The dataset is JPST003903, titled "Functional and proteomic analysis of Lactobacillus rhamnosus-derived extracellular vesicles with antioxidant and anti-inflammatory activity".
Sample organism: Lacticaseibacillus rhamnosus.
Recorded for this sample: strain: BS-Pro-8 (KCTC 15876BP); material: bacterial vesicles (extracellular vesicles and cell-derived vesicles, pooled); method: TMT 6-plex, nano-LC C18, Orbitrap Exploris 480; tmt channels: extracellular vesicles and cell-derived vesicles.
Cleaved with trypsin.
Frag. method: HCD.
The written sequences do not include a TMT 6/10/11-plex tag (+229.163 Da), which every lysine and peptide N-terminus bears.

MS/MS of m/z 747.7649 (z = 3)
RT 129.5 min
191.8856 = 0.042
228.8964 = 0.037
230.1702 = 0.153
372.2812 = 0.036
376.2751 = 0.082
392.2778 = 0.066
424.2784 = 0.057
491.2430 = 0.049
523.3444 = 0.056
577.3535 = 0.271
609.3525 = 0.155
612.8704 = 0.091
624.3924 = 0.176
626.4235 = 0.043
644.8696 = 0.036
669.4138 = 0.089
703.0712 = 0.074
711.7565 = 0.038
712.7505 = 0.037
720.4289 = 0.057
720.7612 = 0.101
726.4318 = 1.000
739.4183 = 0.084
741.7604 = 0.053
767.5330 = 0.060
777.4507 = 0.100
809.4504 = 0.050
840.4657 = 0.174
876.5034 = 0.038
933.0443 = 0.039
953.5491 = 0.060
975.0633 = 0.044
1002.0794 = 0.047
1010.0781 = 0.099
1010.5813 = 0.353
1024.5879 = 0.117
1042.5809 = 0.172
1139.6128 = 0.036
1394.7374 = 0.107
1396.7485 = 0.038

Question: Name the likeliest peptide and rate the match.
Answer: M[+15.9949]LKPGTDAITDTFK (confidence 0.99)

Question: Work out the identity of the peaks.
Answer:
m/z 230.1702: cleaved tag
m/z 376.2751: y1+
m/z 424.2784: b3++
m/z 523.3444: y2+
m/z 609.3525: b7++
m/z 624.3924: y3+
m/z 644.8696: b8++
m/z 726.4318: prec-CH4SO+++
m/z 739.4183: y4+
m/z 741.7604: prec-H2O+++
m/z 809.4504: b11++
m/z 840.4657: y5+
m/z 876.5034: y12++
m/z 933.0443: y13++
m/z 953.5491: y6+
m/z 1024.5879: y7+
m/z 1139.6128: y8+
m/z 1394.7374: y11+

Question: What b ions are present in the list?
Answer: b3, b7, b8 and b11.